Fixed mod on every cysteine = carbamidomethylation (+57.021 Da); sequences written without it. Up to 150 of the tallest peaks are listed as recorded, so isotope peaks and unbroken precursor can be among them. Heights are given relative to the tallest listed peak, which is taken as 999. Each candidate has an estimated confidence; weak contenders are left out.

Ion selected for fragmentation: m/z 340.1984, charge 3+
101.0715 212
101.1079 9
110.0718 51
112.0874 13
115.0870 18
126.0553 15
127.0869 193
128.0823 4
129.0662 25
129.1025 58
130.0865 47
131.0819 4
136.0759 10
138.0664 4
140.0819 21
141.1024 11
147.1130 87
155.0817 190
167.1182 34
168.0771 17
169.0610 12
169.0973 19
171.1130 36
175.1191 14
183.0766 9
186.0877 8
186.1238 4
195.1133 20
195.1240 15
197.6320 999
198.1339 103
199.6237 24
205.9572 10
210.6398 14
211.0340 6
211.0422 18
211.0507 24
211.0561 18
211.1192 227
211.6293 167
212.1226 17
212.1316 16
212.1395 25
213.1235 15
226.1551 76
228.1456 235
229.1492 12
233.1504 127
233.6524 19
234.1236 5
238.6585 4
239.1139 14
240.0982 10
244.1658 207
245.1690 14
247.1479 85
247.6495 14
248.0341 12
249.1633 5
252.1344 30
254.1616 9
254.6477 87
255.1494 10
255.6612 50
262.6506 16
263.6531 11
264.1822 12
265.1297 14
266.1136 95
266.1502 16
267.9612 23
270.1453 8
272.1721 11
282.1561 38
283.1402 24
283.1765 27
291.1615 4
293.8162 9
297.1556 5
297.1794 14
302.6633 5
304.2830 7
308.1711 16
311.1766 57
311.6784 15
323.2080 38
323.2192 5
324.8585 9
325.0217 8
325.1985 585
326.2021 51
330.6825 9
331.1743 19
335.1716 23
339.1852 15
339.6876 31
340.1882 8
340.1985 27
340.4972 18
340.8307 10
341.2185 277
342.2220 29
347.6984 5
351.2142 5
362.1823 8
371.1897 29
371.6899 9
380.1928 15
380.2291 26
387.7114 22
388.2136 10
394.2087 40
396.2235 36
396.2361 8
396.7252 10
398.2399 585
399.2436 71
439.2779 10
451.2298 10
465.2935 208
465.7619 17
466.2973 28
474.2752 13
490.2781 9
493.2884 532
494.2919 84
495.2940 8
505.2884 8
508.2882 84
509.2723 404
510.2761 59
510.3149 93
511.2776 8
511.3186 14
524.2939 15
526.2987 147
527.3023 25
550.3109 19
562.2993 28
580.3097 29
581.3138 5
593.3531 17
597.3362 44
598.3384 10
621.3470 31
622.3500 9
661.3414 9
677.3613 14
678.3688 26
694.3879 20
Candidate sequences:
  ARPPAQGPPK 99%
PTMs: none | Elemental formula: C45H75N15O12 | Calculated monoisotopic mass: 1017.5720 Da | Intensity explained: 66% | Bonds covered: 9 of 9 | Taxon: Homo sapiens | Observed mass: 1017.573 Da
Matched peaks: 325.20 b3, 398.24 y4, 493.29 b5, 509.27 y5-NH3, 228.15 b2, 211.12 b2-NH3, 101.07 immonium Q, 465.29 a5, 244.17 y2, 127.09 internal-GP-CO, 155.08 internal-GP, 211.63 b4^2, 526.30 y5, 147.11 y1, 247.15 b5^2, 494.29 b5 13C, 226.16 y2-H2O, 399.24 y4 13C, 510.28 y5-NH3 13C, 129.10 y1-H2O, 311.18 b6^2, 326.20 b3 13C, 130.09 y1-NH3, 597.34 y6, 394.21 internal-PPAQ, 323.21 y3-H2O, 171.11 y3^2, 396.22 y8^2, 167.12 internal-PP-CO, 621.35 b6, 252.13 internal-GPP, 580.31 y6-NH3, 466.30 a5 13C, 340.20 precursor^3, 380.23 y4-H2O, 678.37 b7, 527.30 y5 13C, 199.62 y4^2, 283.14 internal-QGP, 387.71 y8-NH3^2, 195.11 internal-PP, 694.39 y7, 169.10 internal-PA, 331.17 b7-NH3^2, 465.76 y9-NH3^2, 593.35 a6, 212.12 b2-NH3 13C, 266.15 internal-PPA, 308.17 b3-NH3, 212.13 b4^2 13C, 380.19 internal-QGPP, 311.68 b6^2 13C, 247.65 b5^2 13C, 677.36 y7-NH3, 245.17 y2 13C, 112.09 immonium R-NH3, 474.28 y9^2, 229.15 b2 13C, 141.10 internal-PA-CO, 388.21 y8-NH3^2 13C, 598.34 y6 13C, 451.23 internal-PPAQG, 396.73 y8^2 13C, 661.34 b7-NH3, 330.68 b7-H2O^2, 254.16 internal-RP, 622.35 b6 13C, 101.11 immonium K, 495.29 b5 13C2, 511.28 y5-NH3 13C2, 186.09 internal-QG, 351.21 internal-RPP, 297.16 internal-PAQ, 581.31 y6-NH3 13C, 302.66 b6-NH3^2, 347.70 y7^2

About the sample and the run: Material from Homo sapiens was analysed. Digested with trypsin. How were the ions fragmented? By HCD.